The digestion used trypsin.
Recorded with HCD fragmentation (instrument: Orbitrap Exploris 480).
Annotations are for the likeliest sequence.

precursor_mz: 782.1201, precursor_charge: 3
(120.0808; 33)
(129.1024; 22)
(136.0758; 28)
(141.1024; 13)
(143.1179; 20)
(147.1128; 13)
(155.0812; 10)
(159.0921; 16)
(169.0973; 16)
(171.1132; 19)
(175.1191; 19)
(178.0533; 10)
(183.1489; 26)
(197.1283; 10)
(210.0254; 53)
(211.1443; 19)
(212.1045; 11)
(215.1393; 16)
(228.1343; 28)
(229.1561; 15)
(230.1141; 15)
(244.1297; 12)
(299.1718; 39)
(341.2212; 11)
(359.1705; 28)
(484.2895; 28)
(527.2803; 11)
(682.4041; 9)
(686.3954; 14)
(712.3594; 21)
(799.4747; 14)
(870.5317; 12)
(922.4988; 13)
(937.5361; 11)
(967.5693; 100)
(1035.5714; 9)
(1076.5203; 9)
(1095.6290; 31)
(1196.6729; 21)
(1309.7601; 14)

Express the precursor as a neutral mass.
2343.338 Da, found by subtracting 1.00728 from the m/z and multiplying the difference by 3.

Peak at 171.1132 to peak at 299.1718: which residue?
Gap: 128.0586 | Match: glutamine (Q) | Residue mass: 128.0586

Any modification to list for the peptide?
The answer is no.

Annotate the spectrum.
- 175.1191: y1+
- 686.3954: y6+
- 799.4747: y7+
- 967.5693: y9+
- 484.2895: y9++
- 1095.6290: y11+
- 1196.6729: y12+
- 1309.7601: y13+
- 171.1132: b2+
- 299.1718: b3+
- 527.2803: b5+
- 712.3594: b7+
- 922.4988: b9+
- 143.1179: a2+
- 141.1024: int. AP-CO
- 169.0973: int. AP
- 183.1489: int. PI-CO
- 197.1283: int. LT-H2O
- 211.1443: int. PI
- 212.1045: int. TGA-H2O
- 215.1393: int. LT
- 228.1343: int. VQ
- 230.1141: int. TGA
- 341.2212: int. NLL

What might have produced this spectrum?
#1 AVQVEGQPIILTGAPALNNLLGR 99%

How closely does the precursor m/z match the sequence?
Expected m/z 782.1164; deviation +4.7 ppm.